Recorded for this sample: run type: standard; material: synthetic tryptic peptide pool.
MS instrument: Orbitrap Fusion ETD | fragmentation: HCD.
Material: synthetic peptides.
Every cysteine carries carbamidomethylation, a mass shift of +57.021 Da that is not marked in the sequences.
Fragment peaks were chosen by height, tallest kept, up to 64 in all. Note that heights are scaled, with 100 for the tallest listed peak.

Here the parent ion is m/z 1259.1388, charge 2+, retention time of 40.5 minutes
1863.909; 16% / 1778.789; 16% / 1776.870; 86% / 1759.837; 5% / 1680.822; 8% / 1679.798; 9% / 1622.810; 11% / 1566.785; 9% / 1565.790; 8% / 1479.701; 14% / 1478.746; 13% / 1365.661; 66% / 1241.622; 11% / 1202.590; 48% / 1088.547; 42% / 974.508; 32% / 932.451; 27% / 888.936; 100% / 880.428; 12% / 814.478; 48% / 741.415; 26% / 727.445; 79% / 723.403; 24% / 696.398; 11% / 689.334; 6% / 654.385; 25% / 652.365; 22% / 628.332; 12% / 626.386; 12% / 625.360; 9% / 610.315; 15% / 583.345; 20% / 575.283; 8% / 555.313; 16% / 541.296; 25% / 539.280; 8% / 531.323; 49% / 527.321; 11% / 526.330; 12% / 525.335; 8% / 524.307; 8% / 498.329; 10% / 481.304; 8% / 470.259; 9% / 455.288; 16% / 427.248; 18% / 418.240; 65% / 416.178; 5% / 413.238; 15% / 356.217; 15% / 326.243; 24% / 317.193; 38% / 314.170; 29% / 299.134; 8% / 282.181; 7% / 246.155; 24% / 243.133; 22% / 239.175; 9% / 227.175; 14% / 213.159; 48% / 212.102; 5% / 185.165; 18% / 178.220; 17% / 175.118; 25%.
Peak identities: y1 = 175.118, y2 = 246.155, y3 = 317.193, y4 = 418.240, y5 = 531.323, y7 = 727.445, y8 = 814.478, y9 = 974.508, y10 = 1088.547, y11 = 1202.590, y12 = 1365.661, y13 = 1478.746, y14 = 1565.790, y15 = 1622.810, y16 = 1679.798, y17 = 1776.870, y17^2 = 888.936, y18 = 1863.909, y18^2 = 932.451, b2 = 213.159, b3 = 326.243, b4 = 455.288, b5 = 526.330, b6 = 583.345, b7 = 654.385, b8 = 741.415, y17-NH3 = 1759.837, y17-NH3^2 = 880.428, b8-H2O = 723.403, a2 = 185.165, a5 = 498.329, a7 = 626.386, int(PGG) = 212.102, int(LL) = 227.175, int(LE) = 243.133, int(SPGG) = 299.134, int(LEA) = 314.170, int(LLE) = 356.217, int(LLEA) = 427.248, int(PGGSIY) = 575.283, y14 isotope = 1566.785, y16 isotope = 1680.822
Best candidate: VLLEAGASPGGSIYNNCSPVLTAAR
Posterior probability: 99%
Close rivals: none close
Modifications: only the fixed ones; Molecular formula: C108H177N31O36S; Calculated mass: 2516.2693 Da; Mass error: -2.5 ppm; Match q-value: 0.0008; Stretches of unproven order: V1-L2, P19-V20